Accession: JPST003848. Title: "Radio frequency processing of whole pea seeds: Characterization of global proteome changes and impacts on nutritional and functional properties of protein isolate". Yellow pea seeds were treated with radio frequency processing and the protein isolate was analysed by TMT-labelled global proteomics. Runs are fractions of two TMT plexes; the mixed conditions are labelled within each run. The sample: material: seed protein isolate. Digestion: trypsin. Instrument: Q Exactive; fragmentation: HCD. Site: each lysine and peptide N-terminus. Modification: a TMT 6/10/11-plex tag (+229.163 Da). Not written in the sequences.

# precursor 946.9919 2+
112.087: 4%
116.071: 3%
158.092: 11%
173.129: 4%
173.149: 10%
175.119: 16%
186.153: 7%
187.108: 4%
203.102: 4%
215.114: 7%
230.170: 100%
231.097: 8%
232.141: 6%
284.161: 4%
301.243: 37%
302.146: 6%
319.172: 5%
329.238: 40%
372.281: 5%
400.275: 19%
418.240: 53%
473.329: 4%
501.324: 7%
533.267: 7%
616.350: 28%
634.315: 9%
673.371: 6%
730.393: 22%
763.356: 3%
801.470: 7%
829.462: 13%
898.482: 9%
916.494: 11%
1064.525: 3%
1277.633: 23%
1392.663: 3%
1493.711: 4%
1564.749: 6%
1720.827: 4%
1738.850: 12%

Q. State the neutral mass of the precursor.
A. 1891.969 Da, i.e. (m/z − 1.00728) × 2.

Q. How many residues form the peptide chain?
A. It contains 17 residues.

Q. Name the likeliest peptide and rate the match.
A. VATDGGVSITETDVSGR, very strong, 99%

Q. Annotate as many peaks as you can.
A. 112.087 [R-NH3 immonium]; 158.092 [y1-NH3]; 175.119 [y1]; 187.108 [internal-VS]; 203.102 [internal-TE-CO]; 215.114 [y2-NH3]; 230.170 [tag ion]; 231.097 [internal-TE]; 232.141 [y2]; 301.243 [a1]; 302.146 [y3-NH3]; 319.172 [y3]; 329.238 [b1]; 372.281 [a2]; 400.275 [b2]; 418.240 [y4]; 473.329 [a3]; 501.324 [b3]; 533.267 [y5]; 616.350 [b4]; 634.315 [y6]; 673.371 [b5]; 730.393 [b6]; 763.356 [y7]; 801.470 [a7]; 829.462 [b7]; 898.482 [b8-H2O]; 916.494 [b8]; 1064.525 [y10]; 1277.633 [y13]; 1392.663 [y14]; 1493.711 [y15]; 1564.749 [y16]

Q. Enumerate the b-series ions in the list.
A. b1, b2, b3, b4, b5, b6, b7 and b8.

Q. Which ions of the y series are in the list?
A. y1, y2, y3, y4, y5, y6, y7, y10, y13, y14, y15 and y16.